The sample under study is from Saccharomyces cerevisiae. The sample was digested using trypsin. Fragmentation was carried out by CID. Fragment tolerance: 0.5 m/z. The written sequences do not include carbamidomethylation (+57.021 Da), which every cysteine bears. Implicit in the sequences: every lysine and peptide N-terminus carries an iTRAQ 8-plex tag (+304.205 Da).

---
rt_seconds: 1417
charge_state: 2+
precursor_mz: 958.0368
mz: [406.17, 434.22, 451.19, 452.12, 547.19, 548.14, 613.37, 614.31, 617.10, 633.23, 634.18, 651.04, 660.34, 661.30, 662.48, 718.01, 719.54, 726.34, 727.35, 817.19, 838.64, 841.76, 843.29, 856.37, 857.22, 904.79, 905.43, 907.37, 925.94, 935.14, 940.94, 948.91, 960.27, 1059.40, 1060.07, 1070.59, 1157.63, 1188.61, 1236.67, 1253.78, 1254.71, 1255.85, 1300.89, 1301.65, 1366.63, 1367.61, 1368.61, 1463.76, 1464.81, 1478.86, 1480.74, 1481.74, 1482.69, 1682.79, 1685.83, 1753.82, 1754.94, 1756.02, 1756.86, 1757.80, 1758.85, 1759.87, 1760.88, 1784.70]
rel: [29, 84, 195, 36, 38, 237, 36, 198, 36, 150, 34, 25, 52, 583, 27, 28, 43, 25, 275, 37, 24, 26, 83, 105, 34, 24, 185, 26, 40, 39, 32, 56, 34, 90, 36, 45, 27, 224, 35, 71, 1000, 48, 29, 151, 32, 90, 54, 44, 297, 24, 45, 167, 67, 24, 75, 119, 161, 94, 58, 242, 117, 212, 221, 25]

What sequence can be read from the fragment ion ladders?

Since the precursor at m/z 958.0368 has charge 2+, its neutral mass is 1914.059 Da.

y ions, from the C-terminus, starting at water plus a proton (19.018):
y1 451.19: +432.17 = K(+304.21)
y2 614.31: +163.12 = Y
y3 727.35: +113.04 = L/I
y4 856.37: +129.02 = E
y6 1070.59: +214.22 = a gap that could be D + V, or L/I + T
y7 1157.63: +87.04 = S
y8 1254.71: +97.08 = P
y9 1367.61: +112.90 = L/I
y10 1481.74: +114.13 = N
MH+ minus the last y ion: 433.33 = E with the terminal +304.21

b ladder from the N-terminus, baseline proton = 1.007:
b1 434.22: +433.21 = E with the terminal +304.21
b2 548.14: +113.92 = N
b3 661.30: +113.16 = L/I
b(n) 960.27: +298.97 = a gap that could be L/I + W
b(n) 1059.40: +99.13 = V
b(n) 1188.61: +129.21 = E
b(n) 1301.65: +113.04 = L/I
Remainder from the last b ion to MH+ minus water: 595.41 = a gap that could be K(+304.21) + Y

From b 960.27, y 1070.59 and the neutral mass: 114.79 = D

The matched peptide is ENLPSDVELYK, calculated mass 1914.056 Da. The masses do not tell L from I, so that choice is not read from the ladders.

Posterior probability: 99%
Peak assignments: {"a1": 406.17, "b1": 434.22, "y1": 451.19, "y1+i": 452.12, "b2": 548.14, "y2": 614.31, "a3": 633.23, "b3": 661.30, "b3+i": 662.48, "y3": 727.35, "y4": 856.37, "y4+i": 857.22, "precursor-18^2": 948.91, "b6": 960.27, "b7": 1059.40, "y6": 1070.59, "y7": 1157.63, "b8": 1188.61, "y8-18": 1236.67, "y8": 1254.71, "y8+i": 1255.85, "b9": 1301.65, "y9": 1367.61, "y9+i": 1368.61, "y10-18": 1463.76, "b10 or y10-17": 1464.81, "y10": 1481.74, "y10+i": 1482.69}